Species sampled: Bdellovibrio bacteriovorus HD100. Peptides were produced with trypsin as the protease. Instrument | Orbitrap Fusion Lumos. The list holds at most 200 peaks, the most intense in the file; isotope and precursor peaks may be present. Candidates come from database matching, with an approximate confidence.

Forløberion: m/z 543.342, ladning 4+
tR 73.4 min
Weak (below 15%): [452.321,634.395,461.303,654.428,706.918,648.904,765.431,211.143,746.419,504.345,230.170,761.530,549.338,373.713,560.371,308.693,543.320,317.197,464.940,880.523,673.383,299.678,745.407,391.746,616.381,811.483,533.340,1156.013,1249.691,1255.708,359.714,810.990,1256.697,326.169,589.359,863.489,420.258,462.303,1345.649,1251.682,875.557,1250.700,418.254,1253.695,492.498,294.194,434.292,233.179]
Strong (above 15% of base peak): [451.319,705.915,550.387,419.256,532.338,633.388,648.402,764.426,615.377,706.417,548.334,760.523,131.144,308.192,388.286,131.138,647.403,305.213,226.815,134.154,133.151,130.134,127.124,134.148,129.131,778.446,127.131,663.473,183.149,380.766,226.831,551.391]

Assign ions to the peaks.
451.319 is y1, 705.915 is b7(2+), 550.387 is y2, 419.256 is b1, 532.338 is b2, 633.388 is b3, 648.402 is b6(2+), 764.426 is b4, 615.377 is b3-18, 706.417 is b7(2+)+i, 548.334 is int(K[TMTpro]D), 760.523 is y4, 131.144 is tag reporter, 131.138 is tag reporter, 647.403 is int(VK[TMTpro]D), 305.213 is intact tag, 134.154 is tag reporter, 133.151 is tag reporter, 130.134 is tag reporter, 127.124 is tag reporter, 134.148 is tag reporter, 129.131 is tag reporter, 778.446 is int(MVK[TMTpro]D), 127.131 is tag reporter, 663.473 is y3, 183.149 is int(PL-28), 380.766 is y4(2+), 551.391 is y2+i, 452.321 is y1+i, 634.395 is b3+i, 654.428 is y6(2+), 706.918 is b7(2+)+2i, 648.904 is b6(2+)+i, 765.431 is b4+i, 211.143 is int(PL), 746.419 is b4-18, 504.345 is a2, 761.530 is y4+i, 549.338 is int(K[TMTpro]D)+i, 616.381 is b3-18+i, 533.340 is b2+i, 810.990 is b9(2+), 326.169 is int(DPL), 863.489 is b5, 420.258 is b1+i, 875.557 is y5, 434.292 is y1-17

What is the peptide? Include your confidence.
[TMTpro]-NLTMVK[TMTpro]DPLVK[TMTpro]
Certainty: secure, 99%

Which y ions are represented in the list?
y1, y2, y3, y4, y5 and y6.

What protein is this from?
Putative signal peptide protein containing LysM motif (Bd2473, Q6MKC8), residues 335 to 345.

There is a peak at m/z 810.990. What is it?
The peak at m/z 810.990 belongs to b9(2+), i.e. the first 9 residues (NLTMVKDPL), charge 2+.

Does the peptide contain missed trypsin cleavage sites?
1 (after K6).